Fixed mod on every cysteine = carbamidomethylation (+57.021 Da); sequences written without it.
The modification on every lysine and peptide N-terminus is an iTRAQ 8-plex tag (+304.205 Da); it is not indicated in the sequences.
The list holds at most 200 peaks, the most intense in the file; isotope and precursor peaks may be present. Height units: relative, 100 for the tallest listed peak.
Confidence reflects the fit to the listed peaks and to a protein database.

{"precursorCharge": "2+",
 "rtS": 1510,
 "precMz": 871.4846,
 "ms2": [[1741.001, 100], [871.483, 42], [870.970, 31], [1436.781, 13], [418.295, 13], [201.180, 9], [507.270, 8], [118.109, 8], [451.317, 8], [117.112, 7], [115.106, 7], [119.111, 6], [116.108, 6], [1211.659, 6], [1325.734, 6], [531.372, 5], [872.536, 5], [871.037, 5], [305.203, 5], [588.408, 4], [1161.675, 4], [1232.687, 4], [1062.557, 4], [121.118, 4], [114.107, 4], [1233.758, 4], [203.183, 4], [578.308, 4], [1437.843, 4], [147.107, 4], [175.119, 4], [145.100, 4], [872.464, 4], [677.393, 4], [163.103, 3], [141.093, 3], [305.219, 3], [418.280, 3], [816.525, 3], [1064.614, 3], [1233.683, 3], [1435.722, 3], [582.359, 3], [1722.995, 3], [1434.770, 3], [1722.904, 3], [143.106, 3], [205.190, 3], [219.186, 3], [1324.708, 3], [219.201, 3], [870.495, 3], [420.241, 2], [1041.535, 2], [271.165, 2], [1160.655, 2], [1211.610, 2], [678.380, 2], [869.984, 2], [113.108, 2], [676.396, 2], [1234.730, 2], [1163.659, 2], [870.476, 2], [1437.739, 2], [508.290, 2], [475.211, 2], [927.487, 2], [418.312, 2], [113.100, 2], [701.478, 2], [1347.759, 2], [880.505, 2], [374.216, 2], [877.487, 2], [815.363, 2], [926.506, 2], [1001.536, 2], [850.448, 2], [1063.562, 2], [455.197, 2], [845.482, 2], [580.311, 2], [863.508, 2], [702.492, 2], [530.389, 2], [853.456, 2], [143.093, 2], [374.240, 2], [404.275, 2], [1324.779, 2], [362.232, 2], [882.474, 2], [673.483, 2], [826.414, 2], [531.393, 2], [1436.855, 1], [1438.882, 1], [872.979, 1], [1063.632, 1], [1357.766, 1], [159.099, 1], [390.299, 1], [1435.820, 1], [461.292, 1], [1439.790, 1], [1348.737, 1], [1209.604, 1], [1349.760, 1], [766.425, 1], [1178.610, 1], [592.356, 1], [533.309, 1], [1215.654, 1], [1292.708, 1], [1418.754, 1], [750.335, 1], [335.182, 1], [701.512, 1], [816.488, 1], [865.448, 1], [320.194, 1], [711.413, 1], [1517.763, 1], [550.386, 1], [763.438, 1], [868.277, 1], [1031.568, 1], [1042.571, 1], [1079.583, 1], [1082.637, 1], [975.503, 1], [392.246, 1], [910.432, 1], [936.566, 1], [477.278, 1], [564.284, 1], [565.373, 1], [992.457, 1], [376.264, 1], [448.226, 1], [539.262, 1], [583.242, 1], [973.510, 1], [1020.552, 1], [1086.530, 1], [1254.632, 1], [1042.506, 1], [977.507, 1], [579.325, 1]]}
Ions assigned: 451.317 y1 +K; 582.359 y2 +M; 711.413 y3 +E; 926.506 y5 +TN; 1041.535 y6 +D; 1211.610 y8 +GI; 1324.708 y9 +I; 418.295 b1 +I; 531.372 b2 +I; 588.408 b3 +G; 701.478 b4 +I; 816.525 b5 +D; 1160.655 b8 +TNE; 390.299 a1; 113.108 tag reporter; 114.107 tag reporter; 115.106 tag reporter; 116.108 tag reporter; 117.112 tag reporter; 118.109 tag reporter; 119.111 tag reporter; 121.118 tag reporter
Interpretation: IIGIDTNEMK
Certainty: high, 90%
PTMs: only the fixed ones; Formula: C62[13C]14H132N18[15N]2O23S; Calculated mass: 1740.9905 Da; Precursor mass error: -20.6 ppm; Intensity explained: 18%
Probably co-isolated: SDAVSVAETSSILR (2+), giving 175.119 y1; 507.270 b2; 578.308 b3; 676.396 y6; 1063.562 b8; 1232.687 y12

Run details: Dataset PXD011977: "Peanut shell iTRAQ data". The biological source of the sample is Arachis hypogaea. Experimental condition: run type: fraction series; material: shell; extract: high-pH reversed-phase peptide fraction; itraq channels: mixed treatment conditions. Proteolysis was carried out with trypsin. The measurements were made on TripleTOF 5600.